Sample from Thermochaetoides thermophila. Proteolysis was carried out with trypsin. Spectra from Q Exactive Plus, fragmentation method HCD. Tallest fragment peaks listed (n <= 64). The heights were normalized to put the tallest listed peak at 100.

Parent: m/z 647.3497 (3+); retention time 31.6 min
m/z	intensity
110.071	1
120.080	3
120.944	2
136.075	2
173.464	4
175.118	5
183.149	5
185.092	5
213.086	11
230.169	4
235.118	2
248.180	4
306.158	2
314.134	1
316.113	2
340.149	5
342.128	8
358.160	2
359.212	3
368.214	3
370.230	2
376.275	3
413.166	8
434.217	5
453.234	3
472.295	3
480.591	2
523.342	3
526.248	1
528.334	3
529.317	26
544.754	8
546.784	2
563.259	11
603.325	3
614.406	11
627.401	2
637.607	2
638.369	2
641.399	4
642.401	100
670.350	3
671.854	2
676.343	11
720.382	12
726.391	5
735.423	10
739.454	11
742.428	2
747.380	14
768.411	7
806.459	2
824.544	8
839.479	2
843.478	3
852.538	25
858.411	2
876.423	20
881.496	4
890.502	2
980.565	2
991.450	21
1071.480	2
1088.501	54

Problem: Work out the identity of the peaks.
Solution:
ion	m/z
y1 +R	175.118
y2 +M	306.158
y3 +Q	434.217
y4 +E	563.259
y5 +I	676.343
y6 +A	747.380
y7 +E	876.423
y8 +D	991.450
y9 +P	1088.501
y9²⁺	544.754
b1 +(tmt)-E	359.212
b2 +L	472.295
b3 +G	529.317
b4 +L	642.401
b5 +P	739.454
b6 +I	852.538
y7-H2O	858.411
y9-NH3	1071.480
a4	614.406
a6	824.544
PD-CO internal	185.092
PD internal	213.086
DEA internal	316.113
PDE internal	342.128
PDEA internal	413.166
PDEAI internal	526.248
whole tag	230.169

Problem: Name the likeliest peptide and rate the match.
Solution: (tmt)-ELGLPIPDEAIEQMR (prob. 0.99)

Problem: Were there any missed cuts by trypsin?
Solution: No, none.

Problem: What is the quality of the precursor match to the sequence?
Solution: We calculate m/z 647.3502, so the error is -0.8 ppm.